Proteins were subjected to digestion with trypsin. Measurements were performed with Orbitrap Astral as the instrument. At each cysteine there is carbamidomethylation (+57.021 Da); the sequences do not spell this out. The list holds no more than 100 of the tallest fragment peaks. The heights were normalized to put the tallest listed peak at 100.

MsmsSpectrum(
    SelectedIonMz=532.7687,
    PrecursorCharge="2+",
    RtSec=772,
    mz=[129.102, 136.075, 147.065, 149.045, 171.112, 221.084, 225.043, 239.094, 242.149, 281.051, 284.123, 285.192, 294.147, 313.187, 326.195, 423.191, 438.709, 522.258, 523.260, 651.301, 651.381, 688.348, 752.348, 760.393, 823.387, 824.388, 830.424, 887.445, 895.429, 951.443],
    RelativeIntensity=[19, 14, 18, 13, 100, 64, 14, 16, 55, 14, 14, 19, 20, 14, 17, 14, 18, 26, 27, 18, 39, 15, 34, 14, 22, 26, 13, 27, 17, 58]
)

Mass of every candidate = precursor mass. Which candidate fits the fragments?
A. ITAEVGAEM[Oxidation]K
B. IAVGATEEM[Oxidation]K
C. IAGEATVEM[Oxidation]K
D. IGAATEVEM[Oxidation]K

The answer is D, IGAATEVEM[Oxidation]K.

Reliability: confident
Fragment matches:
171.112 b2
951.443 y9
242.149 b3
752.348 y6
887.445 y9-CH4SO
522.258 y4
823.387 y7
294.147 y2
129.102 y1-H2O
285.192 a4
438.709 y8-H2O^2
651.301 y5
688.348 y6-CH4SO
423.191 y3
313.187 b4
830.424 y8-CH4SO